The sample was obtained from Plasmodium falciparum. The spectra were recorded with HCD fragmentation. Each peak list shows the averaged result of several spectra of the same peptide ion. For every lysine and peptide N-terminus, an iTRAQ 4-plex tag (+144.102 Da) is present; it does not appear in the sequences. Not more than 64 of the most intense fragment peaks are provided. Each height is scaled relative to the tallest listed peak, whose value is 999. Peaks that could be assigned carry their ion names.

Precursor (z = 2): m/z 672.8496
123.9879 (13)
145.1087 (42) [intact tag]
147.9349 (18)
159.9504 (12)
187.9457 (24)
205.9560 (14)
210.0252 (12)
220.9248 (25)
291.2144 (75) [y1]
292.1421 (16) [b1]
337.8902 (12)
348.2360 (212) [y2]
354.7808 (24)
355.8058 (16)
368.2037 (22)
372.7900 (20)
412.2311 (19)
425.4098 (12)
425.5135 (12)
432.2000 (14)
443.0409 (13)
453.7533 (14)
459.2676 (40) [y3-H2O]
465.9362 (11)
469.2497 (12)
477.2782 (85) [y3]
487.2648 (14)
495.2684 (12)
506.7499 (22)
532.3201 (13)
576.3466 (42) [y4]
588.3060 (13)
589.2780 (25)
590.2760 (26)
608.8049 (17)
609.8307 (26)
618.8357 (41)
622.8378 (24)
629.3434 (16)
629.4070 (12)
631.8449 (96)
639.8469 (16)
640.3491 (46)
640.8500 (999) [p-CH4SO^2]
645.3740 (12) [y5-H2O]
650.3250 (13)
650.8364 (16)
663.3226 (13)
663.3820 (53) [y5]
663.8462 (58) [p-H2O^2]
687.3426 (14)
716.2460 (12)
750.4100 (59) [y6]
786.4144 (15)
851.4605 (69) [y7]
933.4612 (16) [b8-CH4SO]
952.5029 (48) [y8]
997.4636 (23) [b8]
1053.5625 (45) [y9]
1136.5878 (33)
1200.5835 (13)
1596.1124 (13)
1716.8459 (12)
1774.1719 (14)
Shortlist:
* M[+15.9949]TTTSSVEGK | 99%
PTMs: oxidation on M1 | Formula: C49[13C]6H97N13[15N]2O21S | Calculated mass: 1343.6846 Da | Backbone bonds with an ion: 9 of 9 | Residues the ladder does not order: none